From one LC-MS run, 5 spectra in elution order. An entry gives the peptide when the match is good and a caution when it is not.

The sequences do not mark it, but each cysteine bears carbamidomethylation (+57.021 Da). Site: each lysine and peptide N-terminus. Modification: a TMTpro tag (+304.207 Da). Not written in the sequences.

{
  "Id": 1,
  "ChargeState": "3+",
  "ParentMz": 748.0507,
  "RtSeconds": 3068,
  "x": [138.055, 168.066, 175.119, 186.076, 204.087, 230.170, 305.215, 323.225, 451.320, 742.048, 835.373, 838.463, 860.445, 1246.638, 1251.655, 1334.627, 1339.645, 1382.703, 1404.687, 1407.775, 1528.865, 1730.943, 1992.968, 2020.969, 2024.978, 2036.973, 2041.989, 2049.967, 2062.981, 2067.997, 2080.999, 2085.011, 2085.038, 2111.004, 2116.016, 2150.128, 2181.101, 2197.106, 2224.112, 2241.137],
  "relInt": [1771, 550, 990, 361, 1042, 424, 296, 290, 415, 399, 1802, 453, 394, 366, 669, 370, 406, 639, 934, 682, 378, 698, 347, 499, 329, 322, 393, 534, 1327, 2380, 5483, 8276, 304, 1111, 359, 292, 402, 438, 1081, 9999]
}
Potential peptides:
#1 YLAADKDGNVTCER + a sodium ion in place of a proton (+21.982 Da) (site open) | 0.40
Peak assignments: 175.119 = y_1+ | 305.215 = tag ion | 742.048 = precursor-H2O+++ | 835.373 = y_7+ | 860.445 = b_5+ | 1382.703 = y_9+ | 1407.775 = b_7+

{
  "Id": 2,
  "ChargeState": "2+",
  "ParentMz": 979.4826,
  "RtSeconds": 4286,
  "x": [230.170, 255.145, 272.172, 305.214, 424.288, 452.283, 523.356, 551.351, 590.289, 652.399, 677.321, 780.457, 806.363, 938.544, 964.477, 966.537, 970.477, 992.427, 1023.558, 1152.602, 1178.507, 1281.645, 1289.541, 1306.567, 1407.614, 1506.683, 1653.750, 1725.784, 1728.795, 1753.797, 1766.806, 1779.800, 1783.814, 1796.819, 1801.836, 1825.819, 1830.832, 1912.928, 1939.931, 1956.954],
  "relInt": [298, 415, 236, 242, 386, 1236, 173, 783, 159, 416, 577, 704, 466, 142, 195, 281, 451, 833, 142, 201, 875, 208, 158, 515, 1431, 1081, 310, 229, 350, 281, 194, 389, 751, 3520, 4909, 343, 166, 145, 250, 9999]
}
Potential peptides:
#1 FVTQWGEESSGSSPR | 0.99
Modifications: only the fixed ones | Theoretical neutral mass: 1956.9502 Da | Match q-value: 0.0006 | Source protein: Peptidylglycine alpha-amidating monooxygenase (Pam, P14925) | Species: Rattus norvegicus
Peak assignments: 255.145 = y_2-NH3+ | 272.172 = y_2+ | 305.214 = tag ion | 424.288 = a_1+ | 452.283 = b_1+ | 523.356 = a_2+ | 551.351 = b_2+ | 590.289 = y_6+ | 652.399 = b_3+ | 677.321 = y_7+ | 780.457 = b_4+ | 806.363 = y_8+ | 938.544 = a_5+ | 966.537 = b_5+ | 970.477 = precursor-H2O++ | 992.427 = y_10+ | 1023.558 = b_6+ | 1152.602 = b_7+ | 1178.507 = y_11+ | 1281.645 = b_8+ | 1289.541 = y_12-NH3+ | 1306.567 = y_12+ | 1407.614 = y_13+ | 1506.683 = y_14+ | 1766.806 = b_14-NH3+

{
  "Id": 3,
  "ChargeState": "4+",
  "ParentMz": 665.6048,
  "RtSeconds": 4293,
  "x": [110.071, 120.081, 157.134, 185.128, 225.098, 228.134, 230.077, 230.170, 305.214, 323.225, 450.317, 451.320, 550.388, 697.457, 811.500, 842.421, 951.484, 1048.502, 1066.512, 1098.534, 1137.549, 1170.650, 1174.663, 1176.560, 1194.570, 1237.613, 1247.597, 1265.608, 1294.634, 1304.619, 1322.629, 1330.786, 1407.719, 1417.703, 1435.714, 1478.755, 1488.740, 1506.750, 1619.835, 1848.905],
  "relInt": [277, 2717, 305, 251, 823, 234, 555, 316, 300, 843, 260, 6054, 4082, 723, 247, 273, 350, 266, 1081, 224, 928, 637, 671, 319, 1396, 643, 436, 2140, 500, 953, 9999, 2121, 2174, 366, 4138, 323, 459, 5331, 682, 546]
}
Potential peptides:
#1 SHSSTFDAGAGIALNDNFVK | 0.99
Modifications: only the fixed ones | Theoretical neutral mass: 2658.3899 Da | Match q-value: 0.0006 | Cleavage: one end was not made by the enzyme
Peak assignments: 110.071 = Imm-H | 120.081 = Imm-F | 157.134 = internal-IA-CO | 185.128 = internal-IA | 225.098 = internal-HS | 228.134 = internal-LN | 230.077 = internal-ND | 305.214 = tag ion | 451.320 = y_1+ | 550.388 = y_2+ | 697.457 = y_3+ | 811.500 = y_4+ | 951.484 = b_6+ | 1048.502 = b_7-H2O+ | 1066.512 = b_7+ | 1137.549 = b_8+ | 1176.560 = b_9-H2O+ | 1194.570 = b_9+ | 1237.613 = a_10+ | 1247.597 = b_10-H2O+ | 1265.608 = b_10+ | 1294.634 = a_11+ | 1304.619 = b_11-H2O+ | 1322.629 = b_11+ | 1407.719 = a_12+ | 1417.703 = b_12-H2O+ | 1435.714 = b_12+ | 1478.755 = a_13+ | 1488.740 = b_13-H2O+ | 1506.750 = b_13+ | 1619.835 = b_14+ | 1848.905 = b_16+

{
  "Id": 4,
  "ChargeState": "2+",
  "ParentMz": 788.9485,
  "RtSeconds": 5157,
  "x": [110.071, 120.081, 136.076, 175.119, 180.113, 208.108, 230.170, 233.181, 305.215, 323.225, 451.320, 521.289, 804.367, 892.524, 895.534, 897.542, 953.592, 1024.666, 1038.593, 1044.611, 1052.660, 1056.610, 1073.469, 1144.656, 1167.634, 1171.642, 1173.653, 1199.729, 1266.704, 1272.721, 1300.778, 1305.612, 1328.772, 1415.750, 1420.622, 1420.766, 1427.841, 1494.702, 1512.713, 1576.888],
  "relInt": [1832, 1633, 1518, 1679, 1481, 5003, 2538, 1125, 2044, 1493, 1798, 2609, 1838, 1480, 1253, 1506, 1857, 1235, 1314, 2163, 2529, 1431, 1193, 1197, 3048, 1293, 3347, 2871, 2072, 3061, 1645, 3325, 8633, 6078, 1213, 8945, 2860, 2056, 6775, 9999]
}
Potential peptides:
#1 TDKVFEVM | 0.99
Modifications: only the fixed ones | Theoretical neutral mass: 1575.8828 Da | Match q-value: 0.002 | Source protein: Protein-L-isoaspartate(D-aspartate) O-methyltransferase (Pcmt1, P22062) | Species: Rattus norvegicus | Cleavage: one end was not made by the enzyme
Peak assignments: 120.081 = Imm-F | 305.215 = tag ion | 521.289 = b_2+ | 953.592 = b_3+ | 1024.666 = a_4+ | 1038.593 = y_6-H2O+ | 1052.660 = b_4+ | 1056.610 = y_6+ | 1171.642 = y_7+ | 1199.729 = b_5+ | 1300.778 = a_6+ | 1328.772 = b_6+ | 1427.841 = b_7+ | 1576.888 = precursor+

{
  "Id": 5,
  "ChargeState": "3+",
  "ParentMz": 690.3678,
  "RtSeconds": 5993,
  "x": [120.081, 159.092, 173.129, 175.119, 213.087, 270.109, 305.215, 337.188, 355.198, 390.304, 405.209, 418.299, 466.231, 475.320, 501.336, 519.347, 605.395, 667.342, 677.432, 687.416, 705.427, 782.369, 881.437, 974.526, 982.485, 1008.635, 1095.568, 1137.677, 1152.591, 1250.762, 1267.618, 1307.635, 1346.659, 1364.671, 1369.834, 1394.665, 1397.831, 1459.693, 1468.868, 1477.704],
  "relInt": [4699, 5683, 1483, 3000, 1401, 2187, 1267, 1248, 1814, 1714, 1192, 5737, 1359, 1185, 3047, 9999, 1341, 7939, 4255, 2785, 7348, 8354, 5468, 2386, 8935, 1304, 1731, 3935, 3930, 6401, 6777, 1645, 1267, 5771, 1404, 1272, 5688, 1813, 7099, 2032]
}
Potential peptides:
#1 ITWPN[+0.9840]GLTVDYVTER | 0.99
Modifications: deamidation on N5 | Theoretical neutral mass: 2068.0802 Da | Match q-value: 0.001 | Source protein: Prolow-density lipoprotein receptor-related protein 1 (Lrp1, G3V928) | Species: Rattus norvegicus
Peak assignments: 159.092 = Imm-W | 175.119 = y_1+ | 213.087 = internal-PN[+0.9840] | 270.109 = internal-PN[+0.9840]G | 305.215 = tag ion | 390.304 = a_1+ | 405.209 = y_3+ | 418.299 = b_1+ | 501.336 = b_2-H2O+ | 519.347 = b_2+ | 667.342 = y_5+ | 677.432 = a_3+ | 687.416 = b_3-H2O+ | 705.427 = b_3+ | 782.369 = y_6+ | 881.437 = y_7+ | 974.526 = b_6+ | 982.485 = y_8+ | 1095.568 = y_9+ | 1152.591 = y_10+ | 1267.618 = y_11+ | 1346.659 = y_12-H2O+ | 1364.671 = y_12+

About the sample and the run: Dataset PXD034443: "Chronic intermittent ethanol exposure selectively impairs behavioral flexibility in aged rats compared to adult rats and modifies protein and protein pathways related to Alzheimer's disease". The sample under study is from Rattus norvegicus. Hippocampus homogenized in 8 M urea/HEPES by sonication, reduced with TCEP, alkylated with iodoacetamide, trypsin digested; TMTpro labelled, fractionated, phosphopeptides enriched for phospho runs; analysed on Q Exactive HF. Sample details: material: hippocampus; time: young adult (8 weeks old at start); tmt mix: ethanol gavage and water gavage rats; fraction: 3. Enzyme: trypsin. Acquired on Q Exactive HF.